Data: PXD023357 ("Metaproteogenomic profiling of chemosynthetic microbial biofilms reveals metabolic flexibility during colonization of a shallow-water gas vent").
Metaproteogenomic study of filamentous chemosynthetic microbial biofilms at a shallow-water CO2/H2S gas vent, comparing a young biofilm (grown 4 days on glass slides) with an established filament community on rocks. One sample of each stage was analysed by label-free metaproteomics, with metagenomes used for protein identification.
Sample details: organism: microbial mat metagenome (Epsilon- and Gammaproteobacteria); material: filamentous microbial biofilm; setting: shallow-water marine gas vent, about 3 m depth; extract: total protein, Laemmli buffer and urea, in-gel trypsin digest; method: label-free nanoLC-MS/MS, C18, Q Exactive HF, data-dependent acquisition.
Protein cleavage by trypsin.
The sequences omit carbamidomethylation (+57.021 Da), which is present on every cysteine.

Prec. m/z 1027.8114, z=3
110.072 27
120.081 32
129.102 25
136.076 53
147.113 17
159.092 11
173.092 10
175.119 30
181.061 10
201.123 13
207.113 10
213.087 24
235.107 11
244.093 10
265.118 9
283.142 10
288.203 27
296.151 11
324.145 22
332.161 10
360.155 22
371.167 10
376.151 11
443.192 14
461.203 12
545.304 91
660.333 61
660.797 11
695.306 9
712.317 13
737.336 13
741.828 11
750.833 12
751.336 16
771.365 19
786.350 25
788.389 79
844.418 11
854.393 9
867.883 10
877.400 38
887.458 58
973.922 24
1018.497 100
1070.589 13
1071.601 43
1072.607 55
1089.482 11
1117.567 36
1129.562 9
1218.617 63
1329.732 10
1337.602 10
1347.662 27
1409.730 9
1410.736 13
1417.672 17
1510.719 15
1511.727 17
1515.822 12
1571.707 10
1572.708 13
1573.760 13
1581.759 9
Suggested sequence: HWDKYFPDFTYAYETVMVQN[Deamidated]GAELR
Reliability: 0.99
Precursor neutral mass: 3080.412 Da
Marked peaks: 1018.497 (y9), 545.304 (y5), 788.389 (y7), 1218.617 (y11), 660.333 (y6), 887.458 (y8), 136.076 (Imm-Y), 877.400 (b6), 1117.567 (y10), 120.081 (Imm-F), 175.119 (y1), 110.072 (Imm-H), 288.203 (y2), 1347.662 (y12), 786.350 (b12++), 973.922 (b15-H2O++), 213.087 (PD internal), 360.155 (FPD internal), 324.145 (b2), 771.365 (y7-NH3), 1511.727 (y13 isotope), 751.336 (b11++ isotope), 1510.719 (y13), 201.123 (TV internal), 712.317 (b5-H2O), 1572.708 (b12 isotope), 461.203 (PDFT internal), 750.833 (b11++), 159.092 (Imm-W), 296.151 (a2), 1089.482 (b8), 741.828 (b11-H2O++), 235.107 (YA internal), 1571.707 (b12), 244.093 (QN[Deamidated] internal), 1337.602 (b10), 332.161 (TVM internal), 867.883 (b13++), 207.113 (YA-CO internal), 695.306 (PDFTYA internal), 265.118 (TY internal), 1581.759 (y14)